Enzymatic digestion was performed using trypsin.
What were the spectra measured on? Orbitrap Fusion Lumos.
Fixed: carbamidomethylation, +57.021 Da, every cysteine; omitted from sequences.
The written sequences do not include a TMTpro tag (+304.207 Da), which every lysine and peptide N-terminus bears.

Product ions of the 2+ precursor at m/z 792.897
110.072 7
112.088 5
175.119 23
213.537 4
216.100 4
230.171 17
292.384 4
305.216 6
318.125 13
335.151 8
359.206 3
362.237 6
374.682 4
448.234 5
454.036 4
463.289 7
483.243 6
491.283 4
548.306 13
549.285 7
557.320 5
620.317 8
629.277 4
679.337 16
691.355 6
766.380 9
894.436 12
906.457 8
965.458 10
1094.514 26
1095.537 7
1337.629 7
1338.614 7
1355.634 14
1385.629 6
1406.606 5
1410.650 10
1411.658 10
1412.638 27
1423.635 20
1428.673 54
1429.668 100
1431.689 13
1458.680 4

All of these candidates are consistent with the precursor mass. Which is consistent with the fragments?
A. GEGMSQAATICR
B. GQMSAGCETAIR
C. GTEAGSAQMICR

Select A (GEGMSQAATICR). Matched b and y ions by option: 16 for A, 3 for B and 6 for C.

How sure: 99%
Ion assignments: 175.12 (y1), 335.15 (y2), 448.23 (y3), 549.29 (y4), 620.32 (y5), 691.36 (y6), 906.46 (y8), 1094.51 (y10), 362.24 (b1), 491.28 (b2), 548.31 (b3), 679.34 (b4), 766.38 (b5), 894.44 (b6), 965.46 (b7), 1410.65 (b11), 318.13 (y2-17), 463.29 (a2), 112.09 (Imm-R-17), 305.22 (whole tag), 1411.66 (b11 13C)